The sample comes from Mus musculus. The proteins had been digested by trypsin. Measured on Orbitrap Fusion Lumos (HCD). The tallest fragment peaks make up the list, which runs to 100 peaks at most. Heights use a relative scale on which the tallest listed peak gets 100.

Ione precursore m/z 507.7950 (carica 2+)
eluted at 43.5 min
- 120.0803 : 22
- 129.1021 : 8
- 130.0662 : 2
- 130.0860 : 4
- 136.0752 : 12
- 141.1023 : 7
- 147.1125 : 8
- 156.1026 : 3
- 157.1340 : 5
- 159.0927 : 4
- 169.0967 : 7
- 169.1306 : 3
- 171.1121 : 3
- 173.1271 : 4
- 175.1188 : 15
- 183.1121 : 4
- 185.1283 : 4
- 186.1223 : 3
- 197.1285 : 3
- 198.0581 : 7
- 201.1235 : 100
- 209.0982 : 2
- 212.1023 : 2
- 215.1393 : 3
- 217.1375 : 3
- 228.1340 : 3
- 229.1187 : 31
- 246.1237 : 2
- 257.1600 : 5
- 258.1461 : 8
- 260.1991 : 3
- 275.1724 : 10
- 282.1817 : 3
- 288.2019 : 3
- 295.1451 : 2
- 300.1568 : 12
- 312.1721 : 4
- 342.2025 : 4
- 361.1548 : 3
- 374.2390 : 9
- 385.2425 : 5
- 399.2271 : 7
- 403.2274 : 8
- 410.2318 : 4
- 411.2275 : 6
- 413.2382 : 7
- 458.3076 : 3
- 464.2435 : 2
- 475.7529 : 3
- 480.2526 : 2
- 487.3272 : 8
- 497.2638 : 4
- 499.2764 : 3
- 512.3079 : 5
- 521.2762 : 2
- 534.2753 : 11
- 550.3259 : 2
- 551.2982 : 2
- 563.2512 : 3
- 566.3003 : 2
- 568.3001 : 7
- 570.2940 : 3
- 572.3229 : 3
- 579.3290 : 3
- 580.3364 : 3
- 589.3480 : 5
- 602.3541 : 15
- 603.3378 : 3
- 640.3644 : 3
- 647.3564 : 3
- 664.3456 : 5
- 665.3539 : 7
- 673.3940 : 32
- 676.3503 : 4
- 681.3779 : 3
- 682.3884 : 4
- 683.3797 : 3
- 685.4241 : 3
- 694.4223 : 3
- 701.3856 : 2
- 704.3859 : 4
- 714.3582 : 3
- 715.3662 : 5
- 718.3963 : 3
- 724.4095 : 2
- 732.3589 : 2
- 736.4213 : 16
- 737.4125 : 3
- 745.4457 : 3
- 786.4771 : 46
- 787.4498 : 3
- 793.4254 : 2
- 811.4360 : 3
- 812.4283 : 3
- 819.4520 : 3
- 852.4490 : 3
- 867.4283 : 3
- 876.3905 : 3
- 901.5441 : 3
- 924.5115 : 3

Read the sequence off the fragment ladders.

From precursor m/z 507.7950 and charge 2+, the neutral mass comes to 1013.575 Da.

y ions: C-terminus first, starting mass water plus a proton (19.018):
y1 147.1125: +128.0947 = K
y2 275.1724: +128.0599 = Q
y3 374.2390: +99.0666 = V
y4 487.3272: +113.0882 = L/I
y5 602.3541: +115.0269 = D
y6 673.3940: +71.0399 = A
y7 786.4771: +113.0831 = L/I
End of the y ladder to MH+: 228.11 = a gap that may be D + L/I, or E + V, or M + P, or N + N (this step gives no order)

b ions in order from the N-terminus, measured from a proton (1.007):
b2 229.1187: +228.1114 = a gap that may be D + L/I, or E + V, or M + P (this step gives no order)
b3 342.2025: +113.0838 = L/I
b4 413.2382: +71.0357 = A

Reading, N- to C-terminus: [228.1114 Da]LADLVQK (unresolved stretches are given as masses). L = Leu or Ile.

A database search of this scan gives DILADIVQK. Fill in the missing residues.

DI weighs 228.111, for the gap of 228.1114.
The whole peptide comes to 1013.576 Da, against 1013.575 measured.

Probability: 0.99
Fragment annotation:
129.1021: y1-H2O
130.0860: y1-NH3
147.1125: y1
157.1340: LA-CO internal
185.1283: LA internal
201.1235: a2
228.1340: VQ internal
229.1187: b2
257.1600: y2-H2O
258.1461: y2-NH3
275.1724: y2
300.1568: LAD internal
342.2025: b3
374.2390: y3
385.2425: a4
399.2271: ADIV internal
413.2382: b4
487.3272: y4
499.2764: p-NH3^2
602.3541: y5
673.3940: y6
786.4771: y7